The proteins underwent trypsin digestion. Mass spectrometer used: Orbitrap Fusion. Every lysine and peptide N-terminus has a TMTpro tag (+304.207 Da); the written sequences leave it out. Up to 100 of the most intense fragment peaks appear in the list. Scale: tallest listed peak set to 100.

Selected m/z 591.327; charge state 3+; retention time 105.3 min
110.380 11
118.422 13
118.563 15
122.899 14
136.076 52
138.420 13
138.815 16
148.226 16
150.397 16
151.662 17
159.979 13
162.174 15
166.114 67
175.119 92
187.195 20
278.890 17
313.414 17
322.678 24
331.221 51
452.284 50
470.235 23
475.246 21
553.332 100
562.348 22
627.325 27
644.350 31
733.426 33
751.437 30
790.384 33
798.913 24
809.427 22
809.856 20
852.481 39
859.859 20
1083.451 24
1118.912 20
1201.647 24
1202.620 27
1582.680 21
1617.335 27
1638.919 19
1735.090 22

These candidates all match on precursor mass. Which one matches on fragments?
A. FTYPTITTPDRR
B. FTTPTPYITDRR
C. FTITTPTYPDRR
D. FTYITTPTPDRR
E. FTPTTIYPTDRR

The answer is E. The b and y ion matches total 7 for A, 7 for B, 5 for C, 7 for D and 9 for E.

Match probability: 0.99
Peak identities: 175.119 y(1), 331.221 y(2), 166.114 y(2)^2, 644.350 y(5), 322.678 y(5)^2, 452.284 b(1), 553.332 b(2), 751.437 b(4), 852.481 b(5), 627.325 y(5)-NH3, 790.384 y(6)-NH3, 1202.620 y(10)-NH3, 733.426 b(4)-H2O, 470.235 int(PTDR), 136.076 immonium Y